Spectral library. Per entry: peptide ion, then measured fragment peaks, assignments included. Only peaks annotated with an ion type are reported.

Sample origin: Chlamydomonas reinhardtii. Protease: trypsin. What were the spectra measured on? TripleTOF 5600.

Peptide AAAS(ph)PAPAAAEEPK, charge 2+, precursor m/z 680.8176
143.082 (int. 0.333) <b2>
244.163 (int. 0.333) <y2>
311.174 (int. 0.333) <int(APAA)>
406.709 (int. 0.333) <y8 2+>
451.230 (int. 0.333) <b6-H3PO4>
560.794 (int. 0.667) <y12-H3PO4 2+>
573.298 (int. 0.333) <y5>
631.818 (int. 0.333) <prec-H3PO4 2+>
644.328 (int. 0.333) <y6>
715.374 (int. 0.333) <y7>
812.419 (int. 1.000) <y8>
883.446 (int. 0.333) <y9>
980.498 (int. 0.667) <y10>
Est. probability: 0.99

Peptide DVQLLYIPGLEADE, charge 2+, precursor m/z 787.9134
215.101 (int. 0.091) <b2>
263.089 (int. 0.091) <y2>
268.165 (int. 0.273) <int(IPG)>
343.166 (int. 0.545) <b3>
456.249 (int. 0.818) <b4>
463.171 (int. 0.091) <y4>
730.332 (int. 1.000) <y7>
732.388 (int. 0.364) <b6>
843.404 (int. 0.091) <y8>
1006.467 (int. 0.091) <y9>
Est. probability: 0.99